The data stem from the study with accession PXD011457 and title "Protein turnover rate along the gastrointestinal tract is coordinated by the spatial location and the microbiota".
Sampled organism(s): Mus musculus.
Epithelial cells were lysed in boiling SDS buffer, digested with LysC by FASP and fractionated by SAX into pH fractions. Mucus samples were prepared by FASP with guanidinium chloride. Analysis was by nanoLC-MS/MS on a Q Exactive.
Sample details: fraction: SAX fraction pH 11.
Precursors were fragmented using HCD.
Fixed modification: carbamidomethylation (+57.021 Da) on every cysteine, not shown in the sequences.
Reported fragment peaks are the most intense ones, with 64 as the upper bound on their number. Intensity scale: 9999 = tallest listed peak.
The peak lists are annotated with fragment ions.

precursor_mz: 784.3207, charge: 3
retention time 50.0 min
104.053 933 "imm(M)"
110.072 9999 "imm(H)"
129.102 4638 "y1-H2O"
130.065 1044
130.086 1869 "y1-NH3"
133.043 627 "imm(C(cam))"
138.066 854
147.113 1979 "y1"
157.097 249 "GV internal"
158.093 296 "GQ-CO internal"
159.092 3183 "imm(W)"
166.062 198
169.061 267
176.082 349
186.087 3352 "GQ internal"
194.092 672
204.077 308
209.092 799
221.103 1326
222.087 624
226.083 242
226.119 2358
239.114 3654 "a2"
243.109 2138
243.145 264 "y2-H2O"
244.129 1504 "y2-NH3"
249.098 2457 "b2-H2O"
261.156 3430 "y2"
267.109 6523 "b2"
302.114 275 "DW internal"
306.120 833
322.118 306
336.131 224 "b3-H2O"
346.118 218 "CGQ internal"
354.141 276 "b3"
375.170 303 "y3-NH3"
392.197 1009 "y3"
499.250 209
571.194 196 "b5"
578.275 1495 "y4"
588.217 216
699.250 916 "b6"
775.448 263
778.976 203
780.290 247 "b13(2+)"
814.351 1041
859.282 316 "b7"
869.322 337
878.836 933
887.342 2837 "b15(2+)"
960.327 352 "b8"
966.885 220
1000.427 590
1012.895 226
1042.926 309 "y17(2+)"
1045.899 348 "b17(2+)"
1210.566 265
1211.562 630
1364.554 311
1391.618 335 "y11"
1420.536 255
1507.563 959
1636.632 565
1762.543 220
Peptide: HESCGQCTPCREGVDWMNK
Posterior probability: 99%
PTMs: only the fixed ones
Precursor mass error: +2.4 ppm
Share of listed intensity explained: 73%
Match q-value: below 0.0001
From protein: NADH dehydrogenase [ubiquinone] flavoprotein 1, mitochondrial (Ndufv1, Q91YT0)
Protein positions: 376-394
Residues whose order the peaks leave open: H1-E2, C4-G5, P9-G13, V14-D15